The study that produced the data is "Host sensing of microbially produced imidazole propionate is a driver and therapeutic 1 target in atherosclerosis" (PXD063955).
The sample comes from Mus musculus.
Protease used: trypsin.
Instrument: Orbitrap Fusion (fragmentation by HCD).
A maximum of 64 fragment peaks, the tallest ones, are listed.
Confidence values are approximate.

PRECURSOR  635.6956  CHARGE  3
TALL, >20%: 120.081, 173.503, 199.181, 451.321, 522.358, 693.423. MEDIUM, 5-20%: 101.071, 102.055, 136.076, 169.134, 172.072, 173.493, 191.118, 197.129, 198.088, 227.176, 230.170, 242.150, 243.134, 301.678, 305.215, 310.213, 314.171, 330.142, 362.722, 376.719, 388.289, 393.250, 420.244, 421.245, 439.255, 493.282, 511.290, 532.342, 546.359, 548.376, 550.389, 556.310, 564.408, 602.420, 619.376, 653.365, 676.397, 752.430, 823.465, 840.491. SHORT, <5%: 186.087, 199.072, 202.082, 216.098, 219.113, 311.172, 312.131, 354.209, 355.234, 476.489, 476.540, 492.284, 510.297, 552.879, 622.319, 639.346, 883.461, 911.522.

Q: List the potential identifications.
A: LLQSNPVLEAFGNAK(tmtpro) (99%)

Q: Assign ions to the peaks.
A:
| m/z | ion |
|---|---|
| 451.321 | y1 |
| 120.081 | imm F |
| 693.423 | y4 |
| 522.358 | y2 |
| 199.181 | a2 |
| 676.397 | y4-NH3 |
| 556.310 | b5 |
| 752.430 | b7 |
| 305.215 | tag ion |
| 243.134 | internal-LE |
| 840.491 | y5 |
| 169.134 | internal-PV-CO |
| 197.129 | internal-PV |
| 227.176 | b2 |
| 101.071 | imm Q |
| 310.213 | internal-PVL |
| 823.465 | y5-NH3 |
| 102.055 | imm E |
| 653.365 | b6 |
| 198.088 | internal-QS-H2O |
| 439.255 | internal-PVLE |
| 330.142 | internal-QSN |
| 619.376 | y3-NH3 |
| 172.072 | internal-GN |
| 191.118 | internal-AF-CO |
| 242.150 | internal-LQ |
| 314.171 | internal-LEA |
| 355.234 | b3 |
| 312.131 | internal-QSN-H2O |
| 186.087 | internal-NA |
| 216.098 | internal-QS |
| 510.297 | internal-PVLEA |
| 911.522 | y6 |
| 202.082 | internal-SN |
| 219.113 | internal-AF |
| 311.172 | internal-NPV |

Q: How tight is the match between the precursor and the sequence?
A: m/z (calc) = 635.6970; error = -2.2 ppm.